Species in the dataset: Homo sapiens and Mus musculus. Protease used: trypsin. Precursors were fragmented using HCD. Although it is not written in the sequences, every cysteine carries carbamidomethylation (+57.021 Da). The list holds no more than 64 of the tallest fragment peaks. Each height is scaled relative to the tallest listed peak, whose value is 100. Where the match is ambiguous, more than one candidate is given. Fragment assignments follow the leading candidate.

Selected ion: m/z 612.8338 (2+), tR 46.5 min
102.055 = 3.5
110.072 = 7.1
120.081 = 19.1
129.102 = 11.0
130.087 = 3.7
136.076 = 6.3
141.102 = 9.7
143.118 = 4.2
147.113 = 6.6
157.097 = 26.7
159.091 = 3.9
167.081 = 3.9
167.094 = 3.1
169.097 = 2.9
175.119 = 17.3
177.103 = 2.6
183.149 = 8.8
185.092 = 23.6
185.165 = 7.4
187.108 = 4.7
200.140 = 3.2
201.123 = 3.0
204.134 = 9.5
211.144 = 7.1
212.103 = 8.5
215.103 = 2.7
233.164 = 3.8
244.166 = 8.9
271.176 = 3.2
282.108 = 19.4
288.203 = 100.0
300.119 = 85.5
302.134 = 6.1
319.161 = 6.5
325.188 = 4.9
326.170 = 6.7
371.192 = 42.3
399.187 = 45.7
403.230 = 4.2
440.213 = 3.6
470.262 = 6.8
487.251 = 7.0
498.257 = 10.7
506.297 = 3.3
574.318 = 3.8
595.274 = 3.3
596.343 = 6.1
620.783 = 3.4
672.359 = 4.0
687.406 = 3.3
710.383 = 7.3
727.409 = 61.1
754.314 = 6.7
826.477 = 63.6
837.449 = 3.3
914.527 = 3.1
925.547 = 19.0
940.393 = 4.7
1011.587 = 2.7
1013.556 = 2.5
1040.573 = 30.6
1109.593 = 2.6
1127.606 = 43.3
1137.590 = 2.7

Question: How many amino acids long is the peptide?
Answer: It has 11 residues.

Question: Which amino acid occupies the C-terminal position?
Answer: R, that is, arginine.

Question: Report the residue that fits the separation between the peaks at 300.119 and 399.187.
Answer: Observed difference: 99.068. Matching residue: valine (V). Residue mass: 99.068.

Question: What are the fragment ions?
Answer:
ion	m/z
y1	175.119
y2	288.203
y3	403.230
y6	727.409
y7	826.477
y8	925.547
y9	1040.573
y10	1127.606
b2	185.092
b3	300.119
b4	399.187
b5	498.257
y2-NH3	271.176
y5-NH3	596.343
y6-NH3	710.383
y10-H2O	1109.593
b2-H2O	167.081
b3-H2O	282.108
b6-NH3	595.274
a2	157.097
a4	371.192
a5	470.262
internal PL-CO	183.149
internal DV-CO	187.108
internal PL	211.144
internal NP	212.103
internal DV	215.103
internal SDV	302.134
internal NPL	325.188
internal PLD	326.170
internal NPLD	440.213

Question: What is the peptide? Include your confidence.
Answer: PSDVVNPLDLR
Estimated probability: 0.99